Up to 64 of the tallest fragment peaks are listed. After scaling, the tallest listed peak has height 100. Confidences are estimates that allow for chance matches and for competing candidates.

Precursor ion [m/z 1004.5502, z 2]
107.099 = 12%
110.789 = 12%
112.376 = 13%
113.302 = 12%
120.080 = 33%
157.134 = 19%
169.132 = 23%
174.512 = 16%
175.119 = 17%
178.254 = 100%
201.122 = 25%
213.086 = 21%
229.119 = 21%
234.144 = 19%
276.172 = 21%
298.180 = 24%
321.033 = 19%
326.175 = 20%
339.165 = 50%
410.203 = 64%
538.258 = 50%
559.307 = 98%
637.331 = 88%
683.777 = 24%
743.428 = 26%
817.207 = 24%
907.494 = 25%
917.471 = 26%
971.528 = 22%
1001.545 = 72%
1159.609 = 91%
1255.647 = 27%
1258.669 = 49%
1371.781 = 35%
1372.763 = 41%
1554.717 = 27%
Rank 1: [-17.0265]-QINAQVIVGTPGTVLDLMR
Match probability: 0.90
Modifications: cyclisation to pyroglutamate on the N-terminus
Chemical formula: C88H150N24O27S
Theoretical neutral mass: 2007.0823 Da
Precursor error: +1.8 ppm
Matched intensity: 44%
Backbone bonds with an ion: 8 of 18
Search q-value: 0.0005
Order not shown by the fragments: Q1-N3, G9-T10, P11-M18
Interpreted peaks:
mz,ion
1159.609,y11
637.331,b6
1001.545,y9
410.203,b4
538.258,b5
339.165,b3
1258.669,y12
1371.781,y13
201.122,int. TV
229.119,int. LD
175.119,y1

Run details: Conditions of this sample: organism: Saccharomyces cerevisiae. Cleaved with trypsin. Fragmentation | HCD.